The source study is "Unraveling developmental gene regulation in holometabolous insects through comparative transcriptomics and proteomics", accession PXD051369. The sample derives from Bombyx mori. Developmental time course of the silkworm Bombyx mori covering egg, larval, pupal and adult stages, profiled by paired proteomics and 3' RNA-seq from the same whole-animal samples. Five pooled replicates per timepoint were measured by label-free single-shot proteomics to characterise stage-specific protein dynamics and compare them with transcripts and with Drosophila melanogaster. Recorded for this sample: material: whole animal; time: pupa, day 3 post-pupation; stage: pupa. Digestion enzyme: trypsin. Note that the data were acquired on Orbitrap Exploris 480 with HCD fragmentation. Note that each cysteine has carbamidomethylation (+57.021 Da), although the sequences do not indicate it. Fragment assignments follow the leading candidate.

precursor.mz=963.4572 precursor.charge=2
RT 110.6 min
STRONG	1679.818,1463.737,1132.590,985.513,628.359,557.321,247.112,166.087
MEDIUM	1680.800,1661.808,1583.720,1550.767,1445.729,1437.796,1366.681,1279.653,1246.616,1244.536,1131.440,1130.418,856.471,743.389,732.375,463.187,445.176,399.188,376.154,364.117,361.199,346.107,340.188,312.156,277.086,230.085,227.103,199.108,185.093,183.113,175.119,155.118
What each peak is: 175.119 = y1, 361.199 = y2, 557.321 = y4, 628.359 = y5, 743.389 = y6, 856.471 = y7, 985.513 = y8, 1132.590 = y9, 1279.653 = y10, 1366.681 = y11, 1463.737 = y12, 732.375 = y12 2+, 1550.767 = y13, 1679.818 = y14, 247.112 = b2, 376.154 = b3, 463.187 = b4, 1445.729 = y12-H2O, 1661.808 = y14-H2O, 183.113 = b2-CH4SO, 312.156 = b3-CH4SO, 399.188 = b4-CH4SO, 445.176 = b4-H2O, 185.093 = internal SP, 277.086 = internal M(ox)E, 346.107 = internal M(ox)ES-H2O, 364.117 = internal M(ox)ES
Suggested sequence: VM(ox)ESPSFFELDAPVWR - 0.99
Calculated mass: 1924.9029 Da | Precursor error: -1.6 ppm | Share of listed intensity explained: 76% | Observed mass: 1924.900 Da | Order taken from the database: V1-M2, P13-V14